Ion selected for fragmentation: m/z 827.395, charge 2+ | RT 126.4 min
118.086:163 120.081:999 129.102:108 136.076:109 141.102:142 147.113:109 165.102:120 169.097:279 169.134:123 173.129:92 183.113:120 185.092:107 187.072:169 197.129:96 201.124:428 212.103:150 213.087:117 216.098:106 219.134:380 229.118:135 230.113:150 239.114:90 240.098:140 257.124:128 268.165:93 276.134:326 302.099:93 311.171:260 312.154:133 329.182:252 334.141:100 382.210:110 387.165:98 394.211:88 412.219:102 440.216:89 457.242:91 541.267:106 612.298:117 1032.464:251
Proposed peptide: APVNTESFGEFQQTV (confident, 99%)
PTMs: none
Source protein: Thioredoxin reductase-like selenoprotein T homolog selt-1.1 (selt-1.1, Q9U3N5)
Organism: Caenorhabditis elegans
Observed mass: 1652.775 Da
Assignments:
- y1, 118.086
- Imm-F, 120.081
- a2, 141.102
- b2, 169.097
- internal-PV-CO, 169.134
- internal-GE, 187.072
- internal-PV, 197.129
- y2-H2O, 201.124
- internal-QT-H2O, 212.103
- internal-NT, 216.098
- y2, 219.134
- internal-QT, 230.113
- internal-QQ, 257.124
- b3, 268.165
- internal-FQ, 276.134
- internal-PVN, 311.171
- y3-H2O, 329.182
- internal-FGE, 334.141
- b4, 382.210
- internal-PVNT, 412.219
- y4-H2O, 457.242
- b6, 612.298
- b10, 1032.464

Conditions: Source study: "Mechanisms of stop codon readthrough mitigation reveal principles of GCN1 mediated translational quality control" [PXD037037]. The study's record names Caenorhabditis elegans and Homo sapiens. Cleaved with trypsin. Spectra from Q Exactive HF, fragmentation method HCD.